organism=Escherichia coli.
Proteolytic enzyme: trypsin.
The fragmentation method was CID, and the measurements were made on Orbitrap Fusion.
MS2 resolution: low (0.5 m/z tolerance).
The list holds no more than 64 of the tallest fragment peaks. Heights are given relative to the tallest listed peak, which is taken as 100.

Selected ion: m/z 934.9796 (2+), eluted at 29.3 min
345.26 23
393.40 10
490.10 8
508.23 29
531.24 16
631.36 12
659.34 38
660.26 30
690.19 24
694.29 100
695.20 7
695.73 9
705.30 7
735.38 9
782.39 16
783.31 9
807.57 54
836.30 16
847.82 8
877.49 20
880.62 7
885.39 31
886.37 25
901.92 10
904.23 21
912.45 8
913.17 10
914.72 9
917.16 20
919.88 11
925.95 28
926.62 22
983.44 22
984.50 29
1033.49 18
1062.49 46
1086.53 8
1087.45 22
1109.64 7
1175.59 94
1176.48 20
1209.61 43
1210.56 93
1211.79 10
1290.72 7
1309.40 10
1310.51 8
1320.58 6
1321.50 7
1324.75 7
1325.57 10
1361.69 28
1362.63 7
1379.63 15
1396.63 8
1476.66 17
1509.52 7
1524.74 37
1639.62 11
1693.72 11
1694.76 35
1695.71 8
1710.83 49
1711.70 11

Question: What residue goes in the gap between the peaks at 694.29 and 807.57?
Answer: Peak-to-peak difference 113.28; matches leucine or isoleucine (L/I), residue mass 113.08.

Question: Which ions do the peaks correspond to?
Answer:
mz,ion
836.30,y7+
1062.49,y9+
1175.59,y10+
1290.72,y11+
1361.69,y12+
1476.66,y13+
393.40,b1+
508.23,b2+
694.29,b4+
807.57,b5+
1033.49,b7+
1694.76,b13+
490.10,b2-H2O+
925.95,precursor-H2O++
695.20,b4+ 13C
1176.48,y10+ 13C
1362.63,y12+ 13C
1695.71,b13+ 13C

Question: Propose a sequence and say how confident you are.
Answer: (+229.16)-YDADLPEYNVAVDR, 0.90

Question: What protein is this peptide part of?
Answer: Ribosomal RNA large subunit methyltransferase K/L (rlmL, Q8XDB2), residues 421 to 434.

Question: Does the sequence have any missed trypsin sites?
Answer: It has none.

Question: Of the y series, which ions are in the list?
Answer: y7, y9, y10, y11, y12 and y13.